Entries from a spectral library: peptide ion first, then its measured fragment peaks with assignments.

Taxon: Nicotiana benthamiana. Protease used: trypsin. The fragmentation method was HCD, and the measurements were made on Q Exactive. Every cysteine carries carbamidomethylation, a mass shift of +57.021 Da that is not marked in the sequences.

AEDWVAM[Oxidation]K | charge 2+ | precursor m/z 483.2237
155.081	32	?
157.133	10	?
158.092	15	?
159.091	24	imm(W)
164.118	10	?
171.076	9	?
171.112	11	?
173.092	86	a2
173.128	21	?
175.119	43	?
177.102	11	?
183.076	10	b2-H2O
185.165	9	?
186.124	11	?
197.128	9	?
200.103	9	?
201.087	44	b2
201.123	13	?
204.135	31	?
209.140	55	?
223.156	12	?
226.155	10	?
237.135	27	?
244.165	44	?
249.160	13	?
260.197	18	?
274.119	18	?
288.203	10	?
294.148	20	y2
301.187	17	y3-CH4SO
302.113	17	?
303.203	10	?
316.115	17	b3
365.185	53	y3
400.259	13	?
401.182	9	internal DWV
456.258	11	?
464.252	33	y4
472.221	14	internal DWVA
474.749	11	?
514.264	10	?
521.271	17	?
562.297	11	?
583.268	10	?
586.336	15	y5-CH4SO
609.350	13	?
644.372	14	?
650.336	16	y5
681.307	10	?
689.362	16	?
694.440	25	?
696.359	20	?
701.362	50	y6-CH4SO
704.376	13	?
716.408	22	?
719.357	9	?
722.430	38	?
730.352	100	?
764.393	14	?
765.363	55	y6
775.394	11	?
829.405	33	?
830.420	11	?
852.426	15	?
How sure: confident

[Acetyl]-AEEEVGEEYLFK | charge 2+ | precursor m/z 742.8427
159.092	14	?
169.097	6	?
171.113	9	?
175.119	7	?
187.071	10	internal GE
201.123	7	?
215.139	6	?
228.134	12	?
230.113	6	?
231.097	6	internal EE-CO
241.082	30	internal EE-H2O
243.098	44	b2
251.103	6	?
259.093	67	internal EE
277.154	5	y2-NH3
279.097	13	?
286.140	9	internal EVG
294.181	29	y2
299.062	9	?
316.115	10	internal GEE
333.191	7	?
348.118	10	?
352.114	6	?
366.130	8	?
370.125	18	internal EEE-H2O
372.140	54	b3
385.173	6	?
388.136	19	internal EEE
407.266	16	y3
416.191	10	?
479.175	8	internal GEEY
483.176	6	b4-H2O
501.183	38	b4
564.264	7	?
570.332	18	y4
589.309	6	?
592.260	8	?
600.245	11	?
669.286	6	?
699.368	16	y5
711.355	7	?
718.357	6	?
739.348	6	?
810.413	11	?
828.416	13	y6
859.441	6	?
885.436	100	y7
918.465	6	?
922.493	6	?
923.506	11	?
924.507	11	?
963.565	5	?
977.472	7	?
984.504	47	y8
991.490	6	?
1019.601	10	?
1022.570	6	?
1023.581	10	?
1093.603	8	?
1094.615	14	?
1095.561	6	?
1113.547	22	y9
1183.648	5	?
1242.599	11	y10
How sure: confident

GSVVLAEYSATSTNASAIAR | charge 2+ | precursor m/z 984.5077
151.419	20	?
161.195	19	?
163.281	19	?
241.923	21	?
244.129	26	b3
257.057	21	?
343.198	32	b4
381.250	22	?
393.792	21	?
456.282	21	b5
461.237	20	?
494.796	20	?
517.307	30	y5
656.362	22	b7
799.035	25	?
801.411	26	b8-H2O
803.430	33	y8
870.187	25	?
890.462	38	y9
991.514	78	y10
1062.560	43	y11
1149.585	100	y12
1312.650	95	y13
1359.254	25	?
1441.684	74	y14
1442.706	32	?
1512.730	87	y15
1612.260	23	?
1625.785	34	?
1702.402	24	?
How sure: confident

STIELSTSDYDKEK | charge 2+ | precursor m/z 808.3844
158.091	8	?
161.091	10	a2
171.076	7	b2-H2O
175.119	22	?
187.144	5	internal TI-CO
189.087	15	b2
204.133	4	?
210.024	5	?
211.008	5	?
215.138	14	internal TI
243.096	7	?
243.133	26	internal IE
258.143	4	y2-H2O
276.155	6	y2
284.160	44	b3-H2O
302.170	14	b3
318.132	4	?
321.156	6	?
322.187	9	?
338.180	26	?
342.164	10	?
344.179	4	internal TIE
356.219	6	internal IEL
377.181	4	?
395.193	6	?
403.216	9	a4
404.250	12	y3
413.203	16	b4-H2O
431.212	45	b4
471.208	10	?
519.277	6	y4
526.284	8	b5-H2O
544.299	6	b5
566.287	14	?
593.288	7	y10²⁺
643.730	5	?
648.799	7	y11-H2O²⁺
657.806	10	y11²⁺
669.237	4	?
682.340	16	y5
709.396	5	?
714.347	11	y12²⁺
727.779	4	?
758.763	6	?
764.403	4	?
786.848	5	?
790.372	10	?
797.360	10	y6
799.382	4	prec-H2O²⁺
802.628	5	?
832.487	15	?
842.505	6	?
884.402	21	y7
926.363	6	?
932.488	5	?
985.444	37	y8
1054.452	7	?
1072.478	100	y9
1167.545	5	y10-H2O
1185.564	58	y10
1187.551	6	?
1296.586	12	y11-H2O
1314.600	48	y11
1427.684	12	y12
How sure: probable

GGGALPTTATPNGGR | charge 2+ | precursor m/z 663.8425
172.071	6	b3
175.118	8	y1
213.690	6	?
215.114	11	y2-NH3
235.995	6	?
243.109	28	b4
287.095	7	?
309.489	7	?
311.171	9	?
328.198	21	a5
356.191	11	b5
486.250	8	y10²⁺
495.188	7	?
500.251	9	y5
609.788	8	?
610.289	18	?
645.292	6	?
672.342	7	y7
773.394	12	y8
971.490	100	y10
977.479	9	?
1055.997	7	?
1254.430	8	?
How sure: confident